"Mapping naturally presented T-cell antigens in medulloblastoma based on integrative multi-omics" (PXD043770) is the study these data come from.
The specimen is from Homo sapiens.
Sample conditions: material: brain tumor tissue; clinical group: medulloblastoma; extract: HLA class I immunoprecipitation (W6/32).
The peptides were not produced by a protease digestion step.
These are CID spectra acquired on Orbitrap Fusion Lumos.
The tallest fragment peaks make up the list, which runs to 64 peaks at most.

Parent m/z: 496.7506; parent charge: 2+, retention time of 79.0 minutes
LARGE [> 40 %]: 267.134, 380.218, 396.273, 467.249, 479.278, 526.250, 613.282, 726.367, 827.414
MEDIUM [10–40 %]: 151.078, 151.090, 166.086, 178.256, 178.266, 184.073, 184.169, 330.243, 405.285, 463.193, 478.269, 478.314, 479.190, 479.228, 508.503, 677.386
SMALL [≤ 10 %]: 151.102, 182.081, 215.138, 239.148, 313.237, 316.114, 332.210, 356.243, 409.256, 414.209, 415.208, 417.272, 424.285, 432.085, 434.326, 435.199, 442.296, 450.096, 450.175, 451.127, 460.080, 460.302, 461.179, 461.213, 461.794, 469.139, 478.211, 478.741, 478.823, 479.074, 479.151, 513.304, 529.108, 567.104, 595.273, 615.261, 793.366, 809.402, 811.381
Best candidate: AEDPLSITF (99%)
Elemental formula: C45H69N9O16; Calculated monoisotopic mass: 991.4862 Da; Error: +0.4 ppm; Matched intensity: 46%; Cleavages seen: 5 of 8; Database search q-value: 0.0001
Matched peaks:
- 166.086: y1
- 267.134: y2
- 380.218: y3
- 467.249: y4
- 677.386: y6
- 316.114: b3
- 526.250: b5
- 613.282: b6
- 726.367: b7
- 827.414: b8
- 595.273: b6-H2O
- 809.402: b8-H2O
- 215.138: internal IT